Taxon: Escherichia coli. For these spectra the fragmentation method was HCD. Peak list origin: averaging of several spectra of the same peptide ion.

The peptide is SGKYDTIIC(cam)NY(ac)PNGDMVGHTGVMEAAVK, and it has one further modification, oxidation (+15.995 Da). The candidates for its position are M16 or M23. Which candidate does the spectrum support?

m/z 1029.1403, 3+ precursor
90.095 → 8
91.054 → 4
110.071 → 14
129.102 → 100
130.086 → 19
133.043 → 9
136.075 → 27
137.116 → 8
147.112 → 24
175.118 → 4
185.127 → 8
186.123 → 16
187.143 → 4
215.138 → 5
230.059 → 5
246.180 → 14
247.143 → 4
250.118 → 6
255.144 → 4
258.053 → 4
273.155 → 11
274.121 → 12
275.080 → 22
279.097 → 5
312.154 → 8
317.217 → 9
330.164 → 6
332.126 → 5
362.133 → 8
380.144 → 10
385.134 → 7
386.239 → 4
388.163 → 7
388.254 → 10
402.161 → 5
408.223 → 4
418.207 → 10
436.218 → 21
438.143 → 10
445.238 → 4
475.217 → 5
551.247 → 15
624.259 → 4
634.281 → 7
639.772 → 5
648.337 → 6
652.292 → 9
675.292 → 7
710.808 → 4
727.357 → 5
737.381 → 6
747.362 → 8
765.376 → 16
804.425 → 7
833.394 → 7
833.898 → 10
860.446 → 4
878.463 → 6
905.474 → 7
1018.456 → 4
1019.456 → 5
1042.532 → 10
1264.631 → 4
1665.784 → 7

Looking at y8 at 804.425, y9 at 905.474 and y10 at 1042.532, the match is with M16, not with M23. The location is M16: SGKYDTIIC(cam)NY(ac)PNGDM(ox)VGHTGVMEAAVK.

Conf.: 0.98
Fragment matches:
mz,ion
147.112,y1
246.180,y2
317.217,y3
388.254,y4
648.337,y6
804.425,y8
905.474,y9
1042.532,y10
273.155,b3
436.218,b4
551.247,b5
652.292,b6
765.376,b7
878.463,b8
129.102,y1-18
130.086,y1-17
255.144,b3-18
418.207,b4-18
634.281,b6-18
747.362,b7-18
860.446,b8-18
408.223,a4
737.381,a7
186.123,internal GK
187.143,internal TI-28
215.138,internal TI
274.121,internal IC(cam)
275.080,internal C(cam)N
279.097,internal YD
312.154,internal DTI-18
330.164,internal DTI
332.126,internal MEA
362.133,internal DM(ox)V
380.144,internal YDT
388.163,internal IC(cam)N
110.071,immonium H
133.043,immonium C(cam)
136.075,immonium Y